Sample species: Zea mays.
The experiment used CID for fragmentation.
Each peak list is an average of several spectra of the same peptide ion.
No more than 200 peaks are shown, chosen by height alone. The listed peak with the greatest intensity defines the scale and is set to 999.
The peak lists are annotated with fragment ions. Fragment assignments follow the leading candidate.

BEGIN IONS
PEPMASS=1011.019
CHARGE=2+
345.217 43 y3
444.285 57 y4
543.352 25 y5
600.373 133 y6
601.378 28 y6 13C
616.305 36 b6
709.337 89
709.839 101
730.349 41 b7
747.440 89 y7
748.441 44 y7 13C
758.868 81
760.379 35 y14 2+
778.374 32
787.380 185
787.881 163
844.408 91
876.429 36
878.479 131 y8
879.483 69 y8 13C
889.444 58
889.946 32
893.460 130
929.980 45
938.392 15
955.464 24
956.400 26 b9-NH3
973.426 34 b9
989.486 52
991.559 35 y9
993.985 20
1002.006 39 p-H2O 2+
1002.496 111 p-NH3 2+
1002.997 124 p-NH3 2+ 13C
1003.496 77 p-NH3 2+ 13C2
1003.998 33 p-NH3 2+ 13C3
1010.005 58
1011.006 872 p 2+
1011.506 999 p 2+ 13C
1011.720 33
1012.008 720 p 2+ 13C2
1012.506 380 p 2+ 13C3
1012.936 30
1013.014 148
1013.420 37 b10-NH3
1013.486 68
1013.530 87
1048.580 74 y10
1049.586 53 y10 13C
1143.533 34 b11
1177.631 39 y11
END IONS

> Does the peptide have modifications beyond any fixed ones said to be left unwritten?
None.

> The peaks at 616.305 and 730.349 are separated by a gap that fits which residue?
Gap of 114.044 observed, consistent with residue mass 114.043 for asparagine (N).

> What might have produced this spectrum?
LMGSLNNNEGLMFGVVVAR (0.99)

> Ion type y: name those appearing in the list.
y3, y4, y5, y6, y7, y8, y9, y10, y11 and y14.